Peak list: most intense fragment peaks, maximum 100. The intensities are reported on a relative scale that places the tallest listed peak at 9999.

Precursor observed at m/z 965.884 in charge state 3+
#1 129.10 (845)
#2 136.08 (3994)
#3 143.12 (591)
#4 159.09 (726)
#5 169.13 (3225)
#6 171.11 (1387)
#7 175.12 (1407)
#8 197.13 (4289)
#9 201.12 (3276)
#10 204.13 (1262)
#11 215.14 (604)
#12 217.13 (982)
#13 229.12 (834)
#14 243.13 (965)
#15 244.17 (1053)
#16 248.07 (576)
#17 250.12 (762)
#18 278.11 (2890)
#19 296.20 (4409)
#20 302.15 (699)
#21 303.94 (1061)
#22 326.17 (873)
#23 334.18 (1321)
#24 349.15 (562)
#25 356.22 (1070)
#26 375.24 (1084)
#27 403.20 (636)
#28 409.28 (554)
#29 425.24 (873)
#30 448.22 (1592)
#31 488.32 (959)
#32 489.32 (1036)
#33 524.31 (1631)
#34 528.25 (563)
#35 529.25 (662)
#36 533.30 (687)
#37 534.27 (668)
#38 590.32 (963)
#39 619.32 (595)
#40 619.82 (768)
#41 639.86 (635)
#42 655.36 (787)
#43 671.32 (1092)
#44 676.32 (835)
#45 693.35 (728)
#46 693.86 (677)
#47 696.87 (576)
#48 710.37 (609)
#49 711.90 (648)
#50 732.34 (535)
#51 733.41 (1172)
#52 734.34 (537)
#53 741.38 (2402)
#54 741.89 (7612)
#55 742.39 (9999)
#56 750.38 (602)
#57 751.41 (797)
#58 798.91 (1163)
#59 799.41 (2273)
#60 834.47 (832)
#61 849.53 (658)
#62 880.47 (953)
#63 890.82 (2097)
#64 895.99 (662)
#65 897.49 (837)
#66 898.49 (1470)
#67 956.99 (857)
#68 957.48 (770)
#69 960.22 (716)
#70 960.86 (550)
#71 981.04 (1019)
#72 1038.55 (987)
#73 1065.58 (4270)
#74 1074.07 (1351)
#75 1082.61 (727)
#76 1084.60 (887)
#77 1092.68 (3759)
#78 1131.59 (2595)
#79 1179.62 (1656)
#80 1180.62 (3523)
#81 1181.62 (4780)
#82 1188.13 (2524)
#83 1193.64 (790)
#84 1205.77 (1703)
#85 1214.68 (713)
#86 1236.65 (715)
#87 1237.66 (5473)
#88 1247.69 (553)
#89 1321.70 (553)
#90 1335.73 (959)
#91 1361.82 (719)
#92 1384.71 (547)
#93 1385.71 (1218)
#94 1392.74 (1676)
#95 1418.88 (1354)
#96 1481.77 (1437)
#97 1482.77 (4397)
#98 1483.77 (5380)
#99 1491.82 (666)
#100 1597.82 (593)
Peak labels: y2 at 204.13; y7 at 733.41; y8 at 834.47; y10 at 1084.60; y11 at 1247.69; b2 at 243.13; b3 at 356.22; b12++ at 655.36; b13++ at 711.90; y1-H2O at 129.10; a2 at 215.14; precursor-NH3+++ at 960.22; imm. Y at 136.08
First choice: ELLIGDKNALQNIILYHLTPGVYIGK, 90%
Modified residues: none; Theoretical neutral mass: 2894.6270 Da; Explained intensity: 9%; Bond coverage: 9 of 25; Protein match: Periostin (Postn, Q62009); Order not fixed by the main ion series: E1-L2, I4-N12, H17-L18, P20-I24, G25-K26
Probable second peptide in the scan: VAYNPFGPGQFFDLSIR (2+, m/z 964.49): b2 at 171.11; y1 at 175.12; b3 at 334.18; y3 at 375.24; b4 at 448.22; y4 at 488.32; y10 at 1179.62

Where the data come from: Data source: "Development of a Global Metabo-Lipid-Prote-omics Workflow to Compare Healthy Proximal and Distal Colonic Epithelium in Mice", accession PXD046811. Sample source (organism): Mus musculus. Protease used: trypsin. Recorded with HCD fragmentation (instrument: Q Exactive HF-X).